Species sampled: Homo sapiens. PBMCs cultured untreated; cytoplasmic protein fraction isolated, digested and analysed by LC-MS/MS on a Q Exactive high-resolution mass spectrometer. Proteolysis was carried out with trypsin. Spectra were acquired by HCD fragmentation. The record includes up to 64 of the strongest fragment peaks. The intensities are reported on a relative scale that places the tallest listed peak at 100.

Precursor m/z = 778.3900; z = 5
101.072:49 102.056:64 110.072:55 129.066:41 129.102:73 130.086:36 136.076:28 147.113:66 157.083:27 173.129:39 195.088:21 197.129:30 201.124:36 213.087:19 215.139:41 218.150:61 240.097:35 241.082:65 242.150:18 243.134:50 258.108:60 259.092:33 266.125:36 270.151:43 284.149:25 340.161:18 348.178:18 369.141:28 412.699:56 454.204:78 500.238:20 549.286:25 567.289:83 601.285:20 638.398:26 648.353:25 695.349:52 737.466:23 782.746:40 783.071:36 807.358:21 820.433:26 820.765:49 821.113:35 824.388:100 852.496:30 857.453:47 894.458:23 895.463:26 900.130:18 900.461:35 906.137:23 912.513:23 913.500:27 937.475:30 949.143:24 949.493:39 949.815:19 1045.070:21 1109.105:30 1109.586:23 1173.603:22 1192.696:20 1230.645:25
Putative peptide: [Acetyl]-M[Oxidation]QQNIQELEEQLEEEESARQKLQLEKVTTEAK 90%
Modifications: acetylation on the N-terminus and oxidation on M1; Elemental formula: C162H271N45O63S; Error: +0.8 ppm; Share of listed intensity explained: 28%; Cleavages seen: 9 of 31; Source protein: Myosin-9 (MYH9, P35579); Protein positions: 941-972; Taxon: Homo sapiens; Order taken from the database: M1-L8, E10-Q11, E14-K26, T28-E30
Fragment ions:
* 101.072 = Imm-Q
* 102.056 = Imm-E
* 129.102 = y1-H2O
* 130.086 = y1-NH3
* 147.113 = y1
* 201.124 = y2-NH3
* 218.150 = y2
* 549.286 = y5
* 648.353 = y6
* 782.746 = y20+++
* 820.433 = y21+++
* 820.765 = y21+++ 13C
* 906.137 = y23+++
* 949.143 = y24+++
* 1109.105 = y19++
* 1173.603 = y20++